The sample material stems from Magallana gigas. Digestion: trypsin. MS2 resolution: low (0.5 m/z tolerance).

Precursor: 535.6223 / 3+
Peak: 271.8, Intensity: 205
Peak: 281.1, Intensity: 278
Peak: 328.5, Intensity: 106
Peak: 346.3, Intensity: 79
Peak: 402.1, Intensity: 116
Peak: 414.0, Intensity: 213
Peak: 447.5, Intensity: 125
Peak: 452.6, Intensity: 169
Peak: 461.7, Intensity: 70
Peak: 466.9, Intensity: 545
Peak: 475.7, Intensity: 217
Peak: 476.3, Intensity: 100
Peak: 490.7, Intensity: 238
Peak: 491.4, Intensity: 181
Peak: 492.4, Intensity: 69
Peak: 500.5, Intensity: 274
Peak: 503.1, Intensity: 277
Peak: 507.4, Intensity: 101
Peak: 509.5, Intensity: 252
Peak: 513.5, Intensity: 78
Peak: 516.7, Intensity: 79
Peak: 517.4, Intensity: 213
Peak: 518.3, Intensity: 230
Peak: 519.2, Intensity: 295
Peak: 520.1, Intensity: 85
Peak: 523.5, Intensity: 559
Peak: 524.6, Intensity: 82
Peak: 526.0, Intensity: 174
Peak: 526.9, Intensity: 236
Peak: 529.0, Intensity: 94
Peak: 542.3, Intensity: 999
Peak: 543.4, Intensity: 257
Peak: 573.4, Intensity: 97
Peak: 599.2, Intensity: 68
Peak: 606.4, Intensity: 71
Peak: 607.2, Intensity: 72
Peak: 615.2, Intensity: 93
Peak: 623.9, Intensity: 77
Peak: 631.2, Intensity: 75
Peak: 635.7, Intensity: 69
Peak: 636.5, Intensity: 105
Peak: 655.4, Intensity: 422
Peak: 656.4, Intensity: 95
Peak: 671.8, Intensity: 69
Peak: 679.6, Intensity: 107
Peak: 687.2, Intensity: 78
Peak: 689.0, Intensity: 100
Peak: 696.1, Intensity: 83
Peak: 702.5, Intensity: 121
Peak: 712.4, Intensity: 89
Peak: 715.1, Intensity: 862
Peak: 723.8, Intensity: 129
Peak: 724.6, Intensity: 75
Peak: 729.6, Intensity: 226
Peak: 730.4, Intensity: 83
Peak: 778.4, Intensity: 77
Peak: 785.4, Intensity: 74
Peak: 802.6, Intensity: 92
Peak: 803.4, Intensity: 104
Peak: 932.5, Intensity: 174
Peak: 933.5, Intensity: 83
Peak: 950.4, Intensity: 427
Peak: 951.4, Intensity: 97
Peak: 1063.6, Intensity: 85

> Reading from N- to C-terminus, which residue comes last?
K, that is, lysine.

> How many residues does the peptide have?
Length: 14 residues.

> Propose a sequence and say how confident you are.
1) SATDVIDTEIKREK (95%)

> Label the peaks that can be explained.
[(802.6, "y6"), (452.6, "y7++ +T"), (723.8, "y12++"), (702.5, "b7"), (803.4, "b8 +T"), (932.5, "b9 +E"), (466.9, "b9++"), (523.5, "b10++ +I"), (542.3, "y4-H2O"), (655.4, "y5-H2O"), (715.1, "y12-H2O++"), (402.1, "b8++ or y6++"), (543.4, "y4-H2O isotope"), (656.4, "y5-H2O isotope"), (933.5, "b9 isotope")]

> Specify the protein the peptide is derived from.
Uncharacterized protein (A0A8W8JM19), residues 75 to 88.

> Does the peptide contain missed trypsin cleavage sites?
2, namely after K11 and R12.

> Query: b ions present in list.
b7, b8, b9 and b10.